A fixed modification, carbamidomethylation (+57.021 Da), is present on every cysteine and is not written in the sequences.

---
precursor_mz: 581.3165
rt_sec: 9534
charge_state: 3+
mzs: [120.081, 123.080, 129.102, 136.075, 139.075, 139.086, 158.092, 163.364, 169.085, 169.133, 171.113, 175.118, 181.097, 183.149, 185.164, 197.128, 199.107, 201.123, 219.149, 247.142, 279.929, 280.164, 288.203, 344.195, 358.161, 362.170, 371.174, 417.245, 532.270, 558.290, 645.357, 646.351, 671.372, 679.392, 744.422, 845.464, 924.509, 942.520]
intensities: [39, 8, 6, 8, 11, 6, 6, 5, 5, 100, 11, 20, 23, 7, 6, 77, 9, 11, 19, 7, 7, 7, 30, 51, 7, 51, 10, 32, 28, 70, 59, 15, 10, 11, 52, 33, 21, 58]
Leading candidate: [Delta:H(2)C(2)]-AVFVDLEPTVIDEIR [very likely]
PTMs: an acetaldehyde adduct on the N-terminus; Error: -1.2 ppm; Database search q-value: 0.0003; Protein: Tubulin alpha-4A chain (Tuba4a, P68368); Position in protein: 65-79; Taxon: Mus musculus; Precursor neutral mass: 1740.928 Da; Stretches of unproven order: A1-V2, V4-D5
Fragment matches: [(120.081, "Imm-F"), (158.092, "y1-NH3+"), (169.133, "a2+"), (171.113, "internal PT-CO"), (175.118, "y1+"), (181.097, "internal PT-H2O"), (197.128, "b2+"), (199.107, "internal PT"), (201.123, "internal TV"), (219.149, "internal VF-CO"), (247.142, "internal VF"), (288.203, "y2+"), (344.195, "b3+"), (358.161, "internal DLE"), (362.170, "internal FVD"), (417.245, "y3+"), (532.270, "y4+"), (558.290, "b5+"), (645.357, "y5+"), (671.372, "b6+"), (744.422, "y6+"), (845.464, "y7+"), (924.509, "y8-H2O+"), (942.520, "y8+")]

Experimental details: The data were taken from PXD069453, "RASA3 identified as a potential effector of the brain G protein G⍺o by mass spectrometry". Organism(s): Mus musculus. The sample: material: whole brain lysate immunoprecipitate; treatment: anti-Gαo IP, GDP; dose: 100 µM nucleotide; extract: gel plug in-gel tryptic digest. For digestion, trypsin was used. Data acquired on Q Exactive Plus.